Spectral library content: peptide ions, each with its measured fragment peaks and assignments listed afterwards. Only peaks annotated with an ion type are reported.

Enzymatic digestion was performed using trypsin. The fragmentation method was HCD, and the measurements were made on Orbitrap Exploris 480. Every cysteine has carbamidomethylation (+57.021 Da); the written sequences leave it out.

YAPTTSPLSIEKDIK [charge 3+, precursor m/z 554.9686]
102.055	18	imm(E)
129.102	53	y1-H2O
130.086	8	y1-NH3
136.076	100	imm(Y)
147.113	23	y1
207.112	74	a2
235.107	31	b2
260.196	54	y2
286.139	8	int TSP
298.176	10	int SPL
387.187	12	int PTTS
476.935	65	y13+++
521.809	15	y9++
565.326	10	y10++
615.850	16	y11++
632.363	10	y5
666.371	25	y12++
714.899	54	y13++
832.480	19	y7
1042.613	25	y9
1129.641	9	y10
1230.696	10	y11
Match confidence: 99%

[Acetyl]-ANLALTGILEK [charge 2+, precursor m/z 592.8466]
102.055	27	imm(E)
114.055	35	b1
129.102	82	y1-H2O
147.113	27	y1
228.097	100	b2
276.154	10	y2
313.185	37	a3
341.181	78	b3
389.237	21	y3
412.219	45	b4
525.305	9	b5
559.350	28	y5
660.393	44	y6
773.475	78	y7
844.512	93	y8
957.597	12	y9
Match confidence: 99%